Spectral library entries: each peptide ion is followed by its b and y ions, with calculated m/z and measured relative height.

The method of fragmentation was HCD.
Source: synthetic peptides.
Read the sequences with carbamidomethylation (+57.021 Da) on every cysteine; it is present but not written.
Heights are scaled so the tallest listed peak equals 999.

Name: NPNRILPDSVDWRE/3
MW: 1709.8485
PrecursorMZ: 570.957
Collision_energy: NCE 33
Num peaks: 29
148.060 152 y1
212.103 40 b2
241.627 189 b4^2
298.169 141 b5^2
303.138 13 y4^2
304.162 55 y2
352.672 12 y5^2
354.711 77 b6^2
403.238 9 b7^2
460.751 14 b8^2
482.247 260 b4
490.241 999 y3
502.228 305 y8^2
504.267 13 b9^2
558.770 16 y9^2
595.331 335 b5
605.268 540 y4
693.362 22 y11^2
704.336 113 y5
708.415 385 b6
750.384 93 y12^2
791.368 375 y6
798.910 97 y13^2
805.468 39 b7
906.395 239 y7
920.495 54 b8
1003.448 517 y8
1007.527 50 b9
1116.532 15 y9

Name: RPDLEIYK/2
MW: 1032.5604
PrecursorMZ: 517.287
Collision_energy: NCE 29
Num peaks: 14
147.113 506 y1
254.161 124 b2
306.161 35 b5^2
310.176 502 y2
362.703 12 b6^2
369.188 196 b3
423.260 113 y3
482.272 61 b4
611.315 782 b5
665.387 127 y5
724.399 999 b6
780.414 42 y6
877.467 87 y7
887.462 585 b7

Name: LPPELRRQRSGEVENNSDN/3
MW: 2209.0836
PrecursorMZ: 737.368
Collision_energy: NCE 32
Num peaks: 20
133.061 964 y1
211.144 618 b2
248.088 421 y2
335.120 176 y3
449.163 54 y4
495.796 38 b8^2
563.206 58 y5
573.846 139 b9^2
645.873 91 b11^2
710.394 464 b12^2
759.929 190 b13^2
824.450 661 b14^2
881.471 528 b15^2
887.433 154 y15^2
938.493 665 b16^2
951.954 96 y16^2
982.009 125 b17^2
1000.481 999 y17^2
1039.522 261 b18^2
1049.007 211 y18^2

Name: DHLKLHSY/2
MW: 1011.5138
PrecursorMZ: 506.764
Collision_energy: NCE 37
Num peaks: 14
182.081 383 y1
253.093 999 b2
269.113 201 y2
366.177 203 b3
372.711 74 b6^2
406.172 214 y3
416.227 140 b7^2
449.251 69 y7^2
494.272 63 b4
519.256 56 y4
607.356 52 b5
647.351 98 y5
744.415 27 b6
760.435 107 y6

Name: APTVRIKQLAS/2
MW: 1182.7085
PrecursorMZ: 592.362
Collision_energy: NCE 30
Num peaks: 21
106.050 27 y1
169.097 130 b2
177.087 68 y2
270.145 73 b3
290.171 57 y3
418.230 48 y4
447.780 223 b8^2
504.322 999 b9^2
508.317 42 y9^2
525.314 85 b5
539.840 773 b10^2
546.325 47 y5
556.843 240 y10^2
638.398 80 b6
659.409 43 y6
766.493 269 b7
815.510 24 y7
894.552 179 b8
914.578 40 y8
1007.636 56 b9
1015.626 98 y9